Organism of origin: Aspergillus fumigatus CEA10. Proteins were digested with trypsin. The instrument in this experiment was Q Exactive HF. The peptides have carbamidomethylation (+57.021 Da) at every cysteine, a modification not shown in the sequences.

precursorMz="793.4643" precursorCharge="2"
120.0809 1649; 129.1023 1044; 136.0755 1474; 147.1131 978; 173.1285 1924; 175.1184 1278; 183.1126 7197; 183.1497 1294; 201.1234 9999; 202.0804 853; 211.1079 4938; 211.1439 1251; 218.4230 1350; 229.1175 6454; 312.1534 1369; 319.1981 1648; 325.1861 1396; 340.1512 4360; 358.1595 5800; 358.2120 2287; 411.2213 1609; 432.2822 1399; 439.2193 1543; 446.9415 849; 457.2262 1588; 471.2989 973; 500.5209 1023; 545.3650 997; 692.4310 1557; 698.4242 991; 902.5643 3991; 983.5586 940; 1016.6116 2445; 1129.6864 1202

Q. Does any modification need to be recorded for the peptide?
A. No, none to report.

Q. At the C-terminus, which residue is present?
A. Lysine (K).

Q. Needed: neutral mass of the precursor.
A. Computed: 1584.914 Da. Method: (m/z − 1.00728) × 2.

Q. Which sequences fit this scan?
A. {"EVEVINPLFLLTAK": "99%"}

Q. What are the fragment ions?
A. 120.0809 is immonium F, 129.1023 is y(1)-H2O, 147.1131 is y(1), 183.1497 is int. PL-CO, 201.1234 is a(2), 211.1079 is b(2)-H2O, 211.1439 is int. PL, 229.1175 is b(2), 319.1981 is y(3), 325.1861 is int. INP, 340.1512 is b(3)-H2O, 358.1595 is b(3), 358.2120 is int. PLF, 432.2822 is y(4), 439.2193 is b(4)-H2O, 457.2262 is b(4), 545.3650 is y(5), 692.4310 is y(6), 902.5643 is y(8), 1016.6116 is y(9), 1129.6864 is y(10)